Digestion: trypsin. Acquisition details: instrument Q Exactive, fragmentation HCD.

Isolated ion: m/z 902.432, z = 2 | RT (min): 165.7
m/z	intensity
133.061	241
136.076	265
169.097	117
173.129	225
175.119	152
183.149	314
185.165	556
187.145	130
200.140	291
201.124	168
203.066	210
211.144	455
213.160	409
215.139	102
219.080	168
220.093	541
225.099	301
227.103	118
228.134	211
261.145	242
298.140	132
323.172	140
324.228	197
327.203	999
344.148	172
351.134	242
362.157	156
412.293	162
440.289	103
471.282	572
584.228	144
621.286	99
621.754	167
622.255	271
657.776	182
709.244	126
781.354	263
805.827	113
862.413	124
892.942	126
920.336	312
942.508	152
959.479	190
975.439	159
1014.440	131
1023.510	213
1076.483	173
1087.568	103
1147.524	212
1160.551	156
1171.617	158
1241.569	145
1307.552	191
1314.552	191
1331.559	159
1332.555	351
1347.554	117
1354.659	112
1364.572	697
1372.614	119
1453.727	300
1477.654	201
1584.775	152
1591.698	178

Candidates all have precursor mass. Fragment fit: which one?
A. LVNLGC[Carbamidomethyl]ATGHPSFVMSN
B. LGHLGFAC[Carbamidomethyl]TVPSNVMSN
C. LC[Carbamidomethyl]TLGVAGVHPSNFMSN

A, LVNLGC[Carbamidomethyl]ATGHPSFVMSN. Totals of matched b and y ions: 18 for A, 6 for B and 5 for C.

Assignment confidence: very strong
Interpreted peaks: 327.20 b3, 1364.57 y13, 185.17 a2, 220.09 y2, 213.16 b2, 1453.73 b14, 200.14 NL-CO internal, 781.35 y7, 351.13 y3, 133.06 y1, 1023.51 b10, 1147.52 y11, 228.13 NL internal, 203.07 y2-NH3, 1477.65 y14, 1307.55 y12, 1591.70 y15, 1076.48 y10, 219.08 MS internal, 412.29 a4, 975.44 y9, 1584.78 b15, 1347.55 y13-NH3, 1354.66 b13, 440.29 b4